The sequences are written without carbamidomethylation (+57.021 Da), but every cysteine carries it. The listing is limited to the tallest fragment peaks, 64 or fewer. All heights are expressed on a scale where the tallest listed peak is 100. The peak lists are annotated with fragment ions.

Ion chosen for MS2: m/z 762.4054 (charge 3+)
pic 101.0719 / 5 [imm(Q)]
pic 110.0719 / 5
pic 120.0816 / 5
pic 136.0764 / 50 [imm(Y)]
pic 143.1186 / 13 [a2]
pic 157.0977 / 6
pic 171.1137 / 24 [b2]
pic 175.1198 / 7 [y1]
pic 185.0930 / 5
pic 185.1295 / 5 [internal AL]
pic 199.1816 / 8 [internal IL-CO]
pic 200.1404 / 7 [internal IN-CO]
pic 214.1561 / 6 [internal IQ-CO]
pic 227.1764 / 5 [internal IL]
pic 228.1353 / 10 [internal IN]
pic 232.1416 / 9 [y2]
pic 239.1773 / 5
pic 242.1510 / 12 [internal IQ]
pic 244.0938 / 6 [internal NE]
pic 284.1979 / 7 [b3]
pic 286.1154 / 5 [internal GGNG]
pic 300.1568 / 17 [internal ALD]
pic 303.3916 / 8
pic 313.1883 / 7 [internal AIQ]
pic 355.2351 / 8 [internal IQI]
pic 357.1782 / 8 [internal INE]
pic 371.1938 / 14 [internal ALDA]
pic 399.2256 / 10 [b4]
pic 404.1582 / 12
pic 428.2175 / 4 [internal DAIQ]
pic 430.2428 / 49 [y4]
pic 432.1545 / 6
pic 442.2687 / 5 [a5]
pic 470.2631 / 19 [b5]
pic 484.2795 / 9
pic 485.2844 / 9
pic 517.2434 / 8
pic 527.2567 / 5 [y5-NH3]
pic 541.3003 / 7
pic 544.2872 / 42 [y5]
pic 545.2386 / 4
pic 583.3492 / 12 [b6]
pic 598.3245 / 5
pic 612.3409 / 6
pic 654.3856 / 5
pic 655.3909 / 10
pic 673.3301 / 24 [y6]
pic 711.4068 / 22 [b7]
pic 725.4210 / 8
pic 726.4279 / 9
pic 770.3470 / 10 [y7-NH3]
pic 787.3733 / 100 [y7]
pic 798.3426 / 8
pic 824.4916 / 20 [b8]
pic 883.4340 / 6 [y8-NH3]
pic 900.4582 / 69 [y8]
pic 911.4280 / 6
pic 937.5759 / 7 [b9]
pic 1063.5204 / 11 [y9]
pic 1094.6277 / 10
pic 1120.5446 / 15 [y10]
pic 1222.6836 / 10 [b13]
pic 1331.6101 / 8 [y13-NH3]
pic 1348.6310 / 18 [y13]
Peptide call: VALDAIQILGGNGYINENPTGR [99%]
PTMs: none
Formula: C99H161N29O33
Mass error: +5.8 ppm
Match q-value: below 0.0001
Order not shown by the fragments: V1-A2, G10-N12, P19-T20

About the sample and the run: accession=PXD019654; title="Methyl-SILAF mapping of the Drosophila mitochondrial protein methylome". Material from Drosophila melanogaster was analysed. Protease: trypsin. Fragmented using HCD.